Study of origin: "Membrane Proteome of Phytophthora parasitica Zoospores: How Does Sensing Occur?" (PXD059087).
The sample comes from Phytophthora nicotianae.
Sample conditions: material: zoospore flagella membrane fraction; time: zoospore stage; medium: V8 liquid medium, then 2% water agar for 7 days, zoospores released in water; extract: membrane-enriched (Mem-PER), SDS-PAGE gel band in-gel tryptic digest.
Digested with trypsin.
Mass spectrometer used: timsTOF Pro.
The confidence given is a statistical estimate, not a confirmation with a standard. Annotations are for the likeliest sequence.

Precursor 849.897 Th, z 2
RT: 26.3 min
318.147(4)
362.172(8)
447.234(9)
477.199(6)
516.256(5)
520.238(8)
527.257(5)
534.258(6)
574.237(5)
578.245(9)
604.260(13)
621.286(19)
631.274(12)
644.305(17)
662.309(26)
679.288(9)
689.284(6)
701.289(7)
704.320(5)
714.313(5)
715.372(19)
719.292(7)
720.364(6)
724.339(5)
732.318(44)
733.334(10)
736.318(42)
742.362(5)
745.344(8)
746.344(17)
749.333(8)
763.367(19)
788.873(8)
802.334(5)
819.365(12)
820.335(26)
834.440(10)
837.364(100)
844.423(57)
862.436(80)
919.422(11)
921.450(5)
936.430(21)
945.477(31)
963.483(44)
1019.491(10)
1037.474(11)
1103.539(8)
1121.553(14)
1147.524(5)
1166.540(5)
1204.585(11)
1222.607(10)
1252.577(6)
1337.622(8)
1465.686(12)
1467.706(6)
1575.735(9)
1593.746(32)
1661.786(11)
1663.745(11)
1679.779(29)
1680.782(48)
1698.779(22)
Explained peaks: 362.172 = y3 +QQS | 477.199 = y4 +D | 578.245 = y5 +T | 679.288 = y6 +T | 736.318 = y7 +G | 837.364 = y8 +T | 936.430 = y9 +V | 1037.474 = y10 +T | 1252.577 = y12 +SQ | 534.258 = b5 | 763.367 = b7 +QT | 862.436 = b8 +V | 963.483 = b9 +T | 1121.553 = b11 +GT | 1222.607 = b12 +T | 1337.622 = b13 +D | 1465.686 = b14 +Q | 1593.746 = b15 +Q | 719.292 = y7-NH3 | 820.335 = y8-NH3 | 1147.524 = y11-H2O | 644.305 = b6-H2O | 746.344 = b7-NH3 | 844.423 = b8-H2O | 945.477 = b9-H2O | 1103.539 = b11-H2O | 1204.585 = b12-H2O | 1575.735 = b15-H2O | 834.440 = a8
Leading candidate: FGLESQTVTGTTDQQS
Posterior probability: 0.99
Elemental formula: C70H111N19O30; Theoretical neutral mass: 1697.7744 Da; Explained intensity: 60%; Bond coverage: 12 of 15; Source protein: Uncharacterized protein (AM588_10011086, A0A0W8DT20); Location: 178-193; Species: Phytophthora nicotianae; Measured neutral mass: 1697.779 Da; Peptide ends: one end was not made by the enzyme; Order not fixed by the main ion series: F1-E4